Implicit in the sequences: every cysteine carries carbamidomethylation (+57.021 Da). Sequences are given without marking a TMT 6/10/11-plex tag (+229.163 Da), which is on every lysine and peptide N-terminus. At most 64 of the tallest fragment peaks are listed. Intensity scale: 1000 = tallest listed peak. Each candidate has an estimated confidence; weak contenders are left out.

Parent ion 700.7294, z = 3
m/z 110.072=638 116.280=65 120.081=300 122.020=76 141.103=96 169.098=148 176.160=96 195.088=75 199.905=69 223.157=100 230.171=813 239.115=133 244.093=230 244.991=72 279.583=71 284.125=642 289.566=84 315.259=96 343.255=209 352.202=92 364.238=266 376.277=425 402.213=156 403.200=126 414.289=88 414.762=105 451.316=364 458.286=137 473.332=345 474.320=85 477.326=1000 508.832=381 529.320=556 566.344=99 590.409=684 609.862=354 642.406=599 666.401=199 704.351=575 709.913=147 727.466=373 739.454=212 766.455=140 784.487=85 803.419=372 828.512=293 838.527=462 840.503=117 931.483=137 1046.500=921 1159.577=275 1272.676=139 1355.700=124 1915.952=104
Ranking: {"LDMDVQDILTHITK": "firm"}
Formula: C87[13C]8H160N20[15N]2O28S; Monoisotopic mass: 2099.1702 Da; Precursor error: -1.8 ppm; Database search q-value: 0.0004; Source protein: phosphatidylinositol-3,4,5-trisphosphate 5-phosphatase (INPPL1B, A0A8V0Z2V5); Position in protein: 614-627; Residues the ladder does not order: M3-D4
Ion assignments:
110.072 immonium H
230.171 cleaved tag
239.115 int TH
244.093 int QD
315.259 a(1)
343.255 b(1)
352.202 int LTH
364.238 y(4)(2+)
376.277 y(1)
414.762 y(5)(2+)
458.286 b(2)
477.326 y(2)
590.409 y(3)
704.351 b(4)
727.466 y(4)
803.419 b(5)
828.512 y(5)
931.483 b(6)
1046.500 b(7)
1159.577 b(8)
1272.676 b(9)
1355.700 b(10)-H2O

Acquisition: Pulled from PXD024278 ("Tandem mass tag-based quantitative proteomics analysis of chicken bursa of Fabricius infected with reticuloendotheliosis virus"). The origin of the sample is Gallus gallus. Conditions of this sample: strain: specific-pathogen-free chicken; material: bursa of Fabricius; fraction: 5. The digest was prepared with trypsin. The peptide ions were fragmented by HCD; the mass spectrometer was Q Exactive Plus.